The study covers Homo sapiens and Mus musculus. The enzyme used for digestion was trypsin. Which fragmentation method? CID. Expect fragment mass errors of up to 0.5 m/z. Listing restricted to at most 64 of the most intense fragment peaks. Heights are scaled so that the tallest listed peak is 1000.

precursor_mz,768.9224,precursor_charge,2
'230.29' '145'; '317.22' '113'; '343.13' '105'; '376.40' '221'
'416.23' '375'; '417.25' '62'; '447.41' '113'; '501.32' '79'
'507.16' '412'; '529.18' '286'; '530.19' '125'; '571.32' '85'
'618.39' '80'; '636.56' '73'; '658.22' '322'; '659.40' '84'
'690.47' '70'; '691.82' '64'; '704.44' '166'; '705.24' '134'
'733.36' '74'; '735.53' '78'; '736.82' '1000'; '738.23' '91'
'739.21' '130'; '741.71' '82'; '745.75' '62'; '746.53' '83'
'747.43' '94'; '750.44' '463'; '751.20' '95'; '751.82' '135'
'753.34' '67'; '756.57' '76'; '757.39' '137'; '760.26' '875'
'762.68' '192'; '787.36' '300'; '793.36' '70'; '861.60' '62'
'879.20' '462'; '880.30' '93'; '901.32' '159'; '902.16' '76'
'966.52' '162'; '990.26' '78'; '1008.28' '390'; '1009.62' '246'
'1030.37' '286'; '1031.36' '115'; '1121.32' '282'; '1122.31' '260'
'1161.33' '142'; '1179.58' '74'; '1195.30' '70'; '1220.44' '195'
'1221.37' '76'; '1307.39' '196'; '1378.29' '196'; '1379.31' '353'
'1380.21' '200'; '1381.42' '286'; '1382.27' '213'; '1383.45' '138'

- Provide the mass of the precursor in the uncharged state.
  1535.830 Da, i.e. (m/z − 1.00728) × 2.

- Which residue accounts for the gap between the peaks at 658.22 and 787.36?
  Between the peaks lies a gap of 129.14, matching glutamate (E), for which the residue mass is 129.04.

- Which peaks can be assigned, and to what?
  {"376.40": "y1 +K(+229.16)", "750.44": "y4 +NLM(+15.99)", "879.20": "y5 +E", "1008.28": "y6 +E", "1121.32": "y7 +I", "416.23": "b2 +(+229.16)-GE", "529.18": "b3 +I", "658.22": "b4 +E", "787.36": "b5 +E", "901.32": "b6 +N", "1161.33": "b8 +LM(+15.99)", "618.39": "y3-H2O", "733.36": "y4-NH3", "990.26": "y6-H2O", "501.32": "a3", "760.26": "precursor-H2O++", "417.25": "b2 iso1", "530.19": "b3 iso1", "659.40": "b4 iso1", "880.30": "y5 iso1", "902.16": "b6 iso1"}

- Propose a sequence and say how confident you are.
  (+229.16)-GEIEENLM(+15.99)K(+229.16)
Confidence: confident